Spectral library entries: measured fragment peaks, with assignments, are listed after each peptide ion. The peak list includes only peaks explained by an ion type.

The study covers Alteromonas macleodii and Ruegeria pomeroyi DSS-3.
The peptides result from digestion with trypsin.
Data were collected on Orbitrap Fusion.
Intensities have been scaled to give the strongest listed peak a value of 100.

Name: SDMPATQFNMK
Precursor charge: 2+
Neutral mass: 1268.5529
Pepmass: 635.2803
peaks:
[175.071]=16 "a(2)"
[203.066]=40 "b(2)"
[252.133]=6 "internal-PAT-H2O"
[270.145]=9 "internal-PAT"
[278.153]=11 "y(2)"
[300.138]=3 "internal-MPA"
[316.096]=8 "b(3)-H2O"
[334.106]=6 "b(3)"
[375.170]=6 "y(3)-NH3"
[390.177]=4 "internal-QFN"
[392.195]=19 "y(3)"
[398.202]=11 "internal-PATQ"
[459.728]=22 "y(8)-H2O(2+)"
[468.734]=51 "y(8)(2+)"
[491.224]=3 "internal-TQFN"
[522.238]=4 "y(4)-NH3"
[534.253]=4 "y(9)(2+)"
[539.264]=29 "y(4)"
[545.272]=8 "internal-PATQF"
[626.282]=5 "precursor-H2O(2+)"
[650.292]=8 "y(5)-NH3"
[659.314]=9 "internal-PATQFN"
[667.320]=12 "y(5)"
[768.369]=49 "y(6)"
[821.390]=6 "y(7)-H2O"
[839.407]=47 "y(7)"
[918.451]=9 "y(8)-H2O"
[919.440]=11 "y(8)-NH3"
[936.459]=100 "y(8)"
[1067.507]=4 "y(9)"
END
Estimated confidence: 99%

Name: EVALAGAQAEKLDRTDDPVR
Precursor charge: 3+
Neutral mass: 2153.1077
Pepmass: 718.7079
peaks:
[175.119]=37 "y(1)"
[201.123]=43 "a(2)"
[211.108]=6 "b(2)-H2O"
[229.118]=24 "b(2)"
[242.148]=4 "internal-LAG"
[282.144]=17 "b(3)-H2O"
[300.155]=28 "b(3)"
[354.212]=5 "y(3)-NH3"
[371.239]=100 "y(3)"
[395.229]=5 "b(4)-H2O"
[486.267]=17 "y(4)"
[488.210]=5 "internal-DRTD"
[707.866]=5 "y(12)(2+)"
[771.897]=6 "y(13)(2+)"
[807.412]=5 "y(14)(2+)"
[835.926]=43 "y(15)(2+)"
[871.445]=46 "y(16)(2+)"
[927.985]=15 "y(17)(2+)"
[928.487]=23 "y(17)(2+)+i"
[963.504]=26 "y(18)(2+)"
END
Estimated confidence: 99%